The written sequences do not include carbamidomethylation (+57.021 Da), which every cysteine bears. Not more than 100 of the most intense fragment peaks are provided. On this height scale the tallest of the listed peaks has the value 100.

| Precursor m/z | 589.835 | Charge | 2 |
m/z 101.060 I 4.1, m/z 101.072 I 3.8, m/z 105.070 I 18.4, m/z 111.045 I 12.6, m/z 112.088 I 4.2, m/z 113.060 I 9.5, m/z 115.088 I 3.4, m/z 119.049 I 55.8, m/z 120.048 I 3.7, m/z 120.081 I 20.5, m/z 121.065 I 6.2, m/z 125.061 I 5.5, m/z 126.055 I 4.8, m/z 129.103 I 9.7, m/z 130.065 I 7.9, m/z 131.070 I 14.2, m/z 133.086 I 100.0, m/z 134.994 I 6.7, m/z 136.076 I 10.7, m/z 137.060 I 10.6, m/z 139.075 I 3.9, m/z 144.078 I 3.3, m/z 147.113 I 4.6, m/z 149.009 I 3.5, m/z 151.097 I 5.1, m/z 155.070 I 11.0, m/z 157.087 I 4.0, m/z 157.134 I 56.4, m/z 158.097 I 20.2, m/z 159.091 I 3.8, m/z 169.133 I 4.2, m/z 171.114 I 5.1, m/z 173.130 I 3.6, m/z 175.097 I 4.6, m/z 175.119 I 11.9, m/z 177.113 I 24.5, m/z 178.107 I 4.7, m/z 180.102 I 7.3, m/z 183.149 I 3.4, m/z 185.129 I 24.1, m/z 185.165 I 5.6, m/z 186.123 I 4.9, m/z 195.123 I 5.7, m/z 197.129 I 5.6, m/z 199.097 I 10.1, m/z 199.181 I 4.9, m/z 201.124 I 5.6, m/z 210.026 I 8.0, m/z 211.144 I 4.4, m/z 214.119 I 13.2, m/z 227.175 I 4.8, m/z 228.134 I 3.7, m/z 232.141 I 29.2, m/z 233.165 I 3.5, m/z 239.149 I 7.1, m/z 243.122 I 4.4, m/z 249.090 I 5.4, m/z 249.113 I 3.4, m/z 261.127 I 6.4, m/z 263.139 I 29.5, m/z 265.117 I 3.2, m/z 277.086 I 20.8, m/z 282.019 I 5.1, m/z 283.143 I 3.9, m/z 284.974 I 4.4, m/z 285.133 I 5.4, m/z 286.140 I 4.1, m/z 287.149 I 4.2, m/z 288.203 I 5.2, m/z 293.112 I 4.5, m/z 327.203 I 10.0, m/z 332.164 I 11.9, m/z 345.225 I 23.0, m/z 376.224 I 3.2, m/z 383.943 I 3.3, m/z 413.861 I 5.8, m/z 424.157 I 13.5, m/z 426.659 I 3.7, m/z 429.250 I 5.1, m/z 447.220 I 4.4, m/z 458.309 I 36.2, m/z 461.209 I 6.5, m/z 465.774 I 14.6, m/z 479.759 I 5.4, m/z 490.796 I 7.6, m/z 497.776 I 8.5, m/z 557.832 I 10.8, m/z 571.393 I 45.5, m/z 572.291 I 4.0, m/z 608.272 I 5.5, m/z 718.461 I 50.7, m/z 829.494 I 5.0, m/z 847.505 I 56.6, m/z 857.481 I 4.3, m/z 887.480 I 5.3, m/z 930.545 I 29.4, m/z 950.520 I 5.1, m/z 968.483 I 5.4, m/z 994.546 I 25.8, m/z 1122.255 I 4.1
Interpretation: ALM[Oxidation]EFLLLGR
Chance of being right: 99%
PTMs: oxidation on M3
Monoisotopic mass: 1177.6529 Da
Cleavages seen: 8 of 9
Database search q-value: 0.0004
Protein match: Ornithine carbamoyltransferase (C7S16_2702, A0AAW9D2V0)
Residues: 297-306
Taxon: Burkholderia thailandensis
Measured neutral mass: 1177.655 Da
Residues whose order the peaks leave open: A1-L2
Assignments:
847.505 → y7
157.134 → a2
718.461 → y6
571.393 → y5
458.309 → y4
930.545 → y8-CH4SO
232.141 → y2
994.546 → y8
185.129 → b2
345.225 → y3
120.081 → imm. F
465.774 → y8-CH4SO^2
424.157 → M[Oxidation]EF internal
175.119 → y1
332.164 → b3
557.832 → prec-CH4SO^2
497.776 → y8^2
461.209 → b4
608.272 → b5
829.494 → y7-H2O
112.088 → imm. R-NH3

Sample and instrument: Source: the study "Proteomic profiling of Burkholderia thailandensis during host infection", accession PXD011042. Species listed for the study: Homo sapiens and Burkholderia thailandensis. Conditions of this sample: extract: total lysate (input); fraction: gel band 10. Cleavage enzyme: trypsin. The instrument was Q Exactive.